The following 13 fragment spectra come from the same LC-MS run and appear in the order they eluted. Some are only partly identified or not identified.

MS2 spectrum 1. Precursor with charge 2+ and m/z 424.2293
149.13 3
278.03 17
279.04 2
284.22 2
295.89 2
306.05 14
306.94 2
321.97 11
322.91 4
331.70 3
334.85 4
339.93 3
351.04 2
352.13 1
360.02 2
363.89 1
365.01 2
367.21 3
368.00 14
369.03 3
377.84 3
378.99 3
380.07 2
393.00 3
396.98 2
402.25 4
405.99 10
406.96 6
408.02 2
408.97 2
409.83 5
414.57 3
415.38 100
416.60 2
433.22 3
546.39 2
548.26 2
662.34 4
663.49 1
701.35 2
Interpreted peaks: none made
Peptide call: no reliable match

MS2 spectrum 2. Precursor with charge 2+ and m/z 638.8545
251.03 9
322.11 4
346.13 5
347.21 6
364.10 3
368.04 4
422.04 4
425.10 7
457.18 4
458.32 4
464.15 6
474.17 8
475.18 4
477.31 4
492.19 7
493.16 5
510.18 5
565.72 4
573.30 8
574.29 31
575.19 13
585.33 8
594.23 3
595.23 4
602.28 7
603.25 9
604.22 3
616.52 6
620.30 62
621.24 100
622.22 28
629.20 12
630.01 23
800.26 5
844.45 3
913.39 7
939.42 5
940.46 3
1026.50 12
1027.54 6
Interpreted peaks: y7 800.26, y8 +L 913.39, y8++ 457.18, y9 +I 1026.50, b2 +HL 251.03, b3 +I 364.10, b4 +L 477.31, b7 +HDD 844.45, b3-H2O 346.13, precursor-H2O++ 630.01, y9 13C 1027.54
Peptide call: HLILHDDKTGK
Match confidence: fairly high, 85%

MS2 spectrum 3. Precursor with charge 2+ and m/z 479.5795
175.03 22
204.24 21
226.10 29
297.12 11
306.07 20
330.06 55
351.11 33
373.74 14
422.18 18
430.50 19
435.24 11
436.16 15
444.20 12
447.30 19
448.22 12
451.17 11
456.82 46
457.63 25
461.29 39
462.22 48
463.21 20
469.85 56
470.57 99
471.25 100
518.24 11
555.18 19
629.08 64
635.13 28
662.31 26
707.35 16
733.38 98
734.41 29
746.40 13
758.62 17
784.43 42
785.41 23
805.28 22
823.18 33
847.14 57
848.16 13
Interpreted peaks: none made
Peptide call: no peptide assigned

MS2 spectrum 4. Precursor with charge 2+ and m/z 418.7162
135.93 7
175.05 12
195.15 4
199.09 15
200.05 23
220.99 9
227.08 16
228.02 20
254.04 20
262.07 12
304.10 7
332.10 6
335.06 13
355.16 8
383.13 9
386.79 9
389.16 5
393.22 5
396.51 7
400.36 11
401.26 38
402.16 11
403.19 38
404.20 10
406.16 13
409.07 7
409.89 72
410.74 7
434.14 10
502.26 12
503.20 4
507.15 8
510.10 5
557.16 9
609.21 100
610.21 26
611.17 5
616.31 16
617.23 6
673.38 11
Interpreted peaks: y1 +R 175.05, y2 +E 304.10, y3 +V 403.19, y4 +V 502.26, y5 +N 616.31, y6 +G 673.38, b2 +YG 220.99, b3 +N 335.06, b4 +V 434.14, a4 406.16, precursor-H2O++ 409.89, y3 13C 404.20, y4 13C 503.20, y5 13C 617.23
Peptide call: YGNVVER
Match confidence: high, 98%

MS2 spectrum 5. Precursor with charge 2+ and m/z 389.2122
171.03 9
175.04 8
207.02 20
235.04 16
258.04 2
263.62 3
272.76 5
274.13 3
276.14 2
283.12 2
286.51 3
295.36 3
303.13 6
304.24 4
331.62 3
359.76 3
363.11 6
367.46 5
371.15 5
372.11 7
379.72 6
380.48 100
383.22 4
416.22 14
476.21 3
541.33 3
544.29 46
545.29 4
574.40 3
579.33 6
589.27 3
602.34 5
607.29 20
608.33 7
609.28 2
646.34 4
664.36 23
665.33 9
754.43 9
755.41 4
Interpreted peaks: y2 +EK 276.14, y5 +SML 607.29, y6 +G 664.36, b2 +LG 171.03, y5-H2O 589.27, y6-H2O 646.34, precursor-H2O++ 380.48, y5 13C 608.33, y6 13C 665.33
Peptide call: LGSMLEK
Match confidence: low, 60%

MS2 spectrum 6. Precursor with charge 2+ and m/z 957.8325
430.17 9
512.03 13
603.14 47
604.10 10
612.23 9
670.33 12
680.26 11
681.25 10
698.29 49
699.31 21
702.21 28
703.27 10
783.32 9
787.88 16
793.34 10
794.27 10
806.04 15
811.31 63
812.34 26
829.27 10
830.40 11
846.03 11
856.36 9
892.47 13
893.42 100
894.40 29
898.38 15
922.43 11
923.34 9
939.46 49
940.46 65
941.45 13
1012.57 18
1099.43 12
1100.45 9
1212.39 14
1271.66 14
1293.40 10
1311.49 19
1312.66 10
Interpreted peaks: none made
Peptide call: unknown

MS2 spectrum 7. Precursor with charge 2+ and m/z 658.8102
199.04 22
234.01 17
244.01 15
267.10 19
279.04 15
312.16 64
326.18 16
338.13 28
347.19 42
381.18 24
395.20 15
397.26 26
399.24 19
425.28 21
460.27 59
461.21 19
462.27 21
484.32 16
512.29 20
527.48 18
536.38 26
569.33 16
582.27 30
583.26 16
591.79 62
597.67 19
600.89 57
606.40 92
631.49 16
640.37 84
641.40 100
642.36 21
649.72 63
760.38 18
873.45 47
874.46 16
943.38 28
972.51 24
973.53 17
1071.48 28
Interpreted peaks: none made
Peptide call: none found

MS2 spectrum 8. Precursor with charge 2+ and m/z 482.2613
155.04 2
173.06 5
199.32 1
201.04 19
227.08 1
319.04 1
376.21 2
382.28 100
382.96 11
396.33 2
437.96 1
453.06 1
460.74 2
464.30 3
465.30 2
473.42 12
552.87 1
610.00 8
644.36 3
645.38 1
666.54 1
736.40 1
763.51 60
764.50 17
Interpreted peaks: y7 763.51, y7++ 382.28, b2 +AE 201.04, a2 173.06, precursor-H2O++ 473.42, y7 13C 764.50
Peptide call: AEPYSGIVK
Match confidence: low, 60%

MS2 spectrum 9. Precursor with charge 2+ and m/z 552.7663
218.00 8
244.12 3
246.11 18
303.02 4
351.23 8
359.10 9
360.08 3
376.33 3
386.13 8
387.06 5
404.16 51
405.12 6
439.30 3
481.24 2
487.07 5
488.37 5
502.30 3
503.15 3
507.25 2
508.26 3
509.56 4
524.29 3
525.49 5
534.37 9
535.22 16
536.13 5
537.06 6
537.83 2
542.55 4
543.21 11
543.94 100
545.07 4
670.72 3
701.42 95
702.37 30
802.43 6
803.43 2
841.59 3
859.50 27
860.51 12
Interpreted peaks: y4 507.25, y6 +PP 701.42, y6++ 351.23, y7 +T 802.43, y8 +G 859.50, b2 +NM 246.11, b3 +G 303.02, b4 +T 404.16, b4-H2O 386.13, a2 218.00, precursor-H2O++ 543.94, b4 13C 405.12, y6 13C 702.37, y7 13C 803.43, y8 13C 860.51
Peptide call: NMGTPPFANR
Match confidence: fairly high, 90%

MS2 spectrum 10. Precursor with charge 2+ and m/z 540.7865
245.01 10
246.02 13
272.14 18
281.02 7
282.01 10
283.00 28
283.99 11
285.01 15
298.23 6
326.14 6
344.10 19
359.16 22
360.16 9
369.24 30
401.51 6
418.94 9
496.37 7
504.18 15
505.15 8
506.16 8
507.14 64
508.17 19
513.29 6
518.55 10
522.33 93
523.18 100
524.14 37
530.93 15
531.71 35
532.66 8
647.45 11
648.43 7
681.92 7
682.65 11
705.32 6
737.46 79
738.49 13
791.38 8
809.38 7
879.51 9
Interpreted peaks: y2 +PR 272.14, y7 737.46, y7++ 369.24, y8++ +V 418.94, b2 +ED 245.01, b3 +V 344.10, b8 809.38, b3-H2O 326.14, b8-H2O 791.38, precursor-H2O++ 531.71, y7 13C 738.49
Peptide call: EDVPTPGIPR
Match confidence: low, 40%

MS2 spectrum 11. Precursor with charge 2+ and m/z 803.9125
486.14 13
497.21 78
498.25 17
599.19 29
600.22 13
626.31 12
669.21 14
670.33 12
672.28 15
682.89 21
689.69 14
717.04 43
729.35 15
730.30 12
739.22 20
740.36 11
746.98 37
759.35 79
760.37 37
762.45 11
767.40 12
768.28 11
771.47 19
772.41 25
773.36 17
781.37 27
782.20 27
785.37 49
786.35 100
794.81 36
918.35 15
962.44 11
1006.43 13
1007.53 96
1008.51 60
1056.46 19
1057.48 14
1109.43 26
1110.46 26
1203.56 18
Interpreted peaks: none made
Peptide call: no peptide assigned

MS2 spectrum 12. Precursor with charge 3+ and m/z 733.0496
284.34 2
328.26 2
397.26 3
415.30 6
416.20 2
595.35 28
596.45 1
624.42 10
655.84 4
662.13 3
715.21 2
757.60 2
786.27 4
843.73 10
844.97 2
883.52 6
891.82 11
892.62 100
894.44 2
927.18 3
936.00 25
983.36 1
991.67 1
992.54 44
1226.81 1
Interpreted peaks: none made
Peptide call: no reliable match

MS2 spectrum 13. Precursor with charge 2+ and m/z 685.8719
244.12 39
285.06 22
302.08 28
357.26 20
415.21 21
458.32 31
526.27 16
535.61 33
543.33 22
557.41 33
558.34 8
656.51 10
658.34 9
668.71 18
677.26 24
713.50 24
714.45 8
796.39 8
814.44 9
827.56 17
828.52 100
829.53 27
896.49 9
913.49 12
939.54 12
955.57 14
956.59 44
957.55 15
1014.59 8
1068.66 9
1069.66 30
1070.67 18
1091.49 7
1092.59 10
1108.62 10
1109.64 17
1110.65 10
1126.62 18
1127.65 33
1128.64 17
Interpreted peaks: y8 1014.59, b3 +NKN 357.26, b7 827.56, b9 +LQ 1068.66, y4-H2O 526.27, precursor-H2O++ 677.26
Peptide call: NKNDEILLQQR
Match confidence: medium, 75%

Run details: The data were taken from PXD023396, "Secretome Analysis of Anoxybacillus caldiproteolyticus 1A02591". Sample organism: Thermaerobacillus caldiproteolyticus. Culture supernatant after 12 h at 55°C in casein medium; proteins precipitated with TCA/acetone, denatured in guanidine-HCl, reduced, alkylated, trypsin digested, ZipTip C18 desalted; LC-MS/MS on LTQ Orbitrap Elite. Recorded for this sample: strain: 1A02591; material: culture supernatant (secretome); medium: casein medium (0.3% casein, 0.2% yeast extract, artificial seawater, pH 7.5); time: 12 h growth at 55°C; extract: TCA/acetone precipitated proteins, trypsin digest; genome: JAEILW000000000. The proteins had been digested by trypsin. Run on LTQ Orbitrap Elite, fragmented with CID. The fragment scans are low resolution (about ±0.5 m/z).